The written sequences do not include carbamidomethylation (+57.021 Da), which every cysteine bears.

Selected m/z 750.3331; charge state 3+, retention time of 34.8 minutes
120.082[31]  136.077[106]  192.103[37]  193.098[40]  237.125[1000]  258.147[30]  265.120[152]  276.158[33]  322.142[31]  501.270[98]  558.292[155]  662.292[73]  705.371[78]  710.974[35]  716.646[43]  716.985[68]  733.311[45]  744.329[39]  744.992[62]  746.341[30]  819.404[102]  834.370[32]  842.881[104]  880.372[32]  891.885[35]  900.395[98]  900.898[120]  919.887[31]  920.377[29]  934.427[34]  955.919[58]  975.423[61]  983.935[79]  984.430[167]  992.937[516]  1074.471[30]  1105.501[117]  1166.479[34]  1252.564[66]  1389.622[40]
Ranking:
1. TYGQN(deam)GHTHFGNDNFGPQEK (0.98)
Mods: deamidation on N5
Bonds covered: 13 of 19
Source protein: Metal cation symporter ZIP8 (SLC39A8, Q9C0K1)
Protein positions: 222-241
Species: Homo sapiens
Order taken from the database: G6-T8, G11-N12, N14-F15, P17-Q18, E19-K20
What each peak is: 120.082: Imm-F, 136.077: Imm-Y, 237.125: a2, 258.147: y2-H2O, 265.120: b2, 276.158: y2, 322.142: b3, 501.270: y4, 558.292: y5, 662.292: y18+++, 716.646: y19+++, 716.985: y19+++ M+1, 744.329: parent-H2O+++, 819.404: y7, 834.370: y15-NH3++, 842.881: y15++, 891.885: y16-NH3++, 900.395: y16++, 900.898: y16++ M+1, 934.427: y8, 955.919: y17-NH3++, 983.935: y18-H2O++, 984.430: y18-NH3++, 992.937: y18++, 1074.471: y19++, 1105.501: y10, 1252.564: y11, 1389.622: y12

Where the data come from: The material is from Homo sapiens. The peptides come from proteins digested with trypsin. Precursors were fragmented using HCD.